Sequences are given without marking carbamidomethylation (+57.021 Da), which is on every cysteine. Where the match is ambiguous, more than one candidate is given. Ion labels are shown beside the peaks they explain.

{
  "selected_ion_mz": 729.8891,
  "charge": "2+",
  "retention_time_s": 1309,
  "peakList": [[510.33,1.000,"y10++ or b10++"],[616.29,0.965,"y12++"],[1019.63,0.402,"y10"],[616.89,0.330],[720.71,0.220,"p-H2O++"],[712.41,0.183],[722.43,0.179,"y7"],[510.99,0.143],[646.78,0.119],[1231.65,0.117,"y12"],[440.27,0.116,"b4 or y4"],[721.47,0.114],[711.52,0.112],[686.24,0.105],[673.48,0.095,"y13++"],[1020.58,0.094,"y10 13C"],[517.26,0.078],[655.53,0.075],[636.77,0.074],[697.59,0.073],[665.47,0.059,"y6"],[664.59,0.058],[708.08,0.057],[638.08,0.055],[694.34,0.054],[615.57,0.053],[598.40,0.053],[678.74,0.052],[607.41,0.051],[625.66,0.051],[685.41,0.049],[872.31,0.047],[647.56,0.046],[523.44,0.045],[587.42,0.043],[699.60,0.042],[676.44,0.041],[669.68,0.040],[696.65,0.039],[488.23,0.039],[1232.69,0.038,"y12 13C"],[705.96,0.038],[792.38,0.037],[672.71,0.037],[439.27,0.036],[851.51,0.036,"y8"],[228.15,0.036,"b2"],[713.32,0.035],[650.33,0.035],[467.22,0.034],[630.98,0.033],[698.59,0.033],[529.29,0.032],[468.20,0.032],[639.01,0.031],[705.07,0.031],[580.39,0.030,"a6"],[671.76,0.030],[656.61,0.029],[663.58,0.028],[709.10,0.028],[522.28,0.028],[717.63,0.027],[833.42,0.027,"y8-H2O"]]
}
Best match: LNPDPAEGPKPRPA 0.99
Molecular formula: C64H103N19O20
Explained intensity: 54%
Bonds covered: 6 of 13
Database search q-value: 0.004
Peptide ends: one end was not made by the enzyme
Order not shown by the fragments: P3-D4, P5-A6, P9-A14

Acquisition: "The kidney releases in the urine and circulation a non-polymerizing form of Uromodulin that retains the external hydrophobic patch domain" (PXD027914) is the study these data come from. The sample was sourced from Homo sapiens. The study asks whether a non-polymerizing form of uromodulin that keeps the external hydrophobic patch (THP+EHP) exists in urine and serum. Uromodulin was immunoprecipitated from human urine (after removing polymerizing THP) or from serum and digested with trypsin or chymotrypsin to map its C terminus by LC-MS/MS with different fragmentation modes. Sample conditions: method: Orbitrap Fusion Lumos, chymotrypsin digest, CID. The enzyme used for digestion was chymotrypsin. Method used for fragmentation: CID. Fragments were measured at unit resolution, so match them within 0.5 m/z.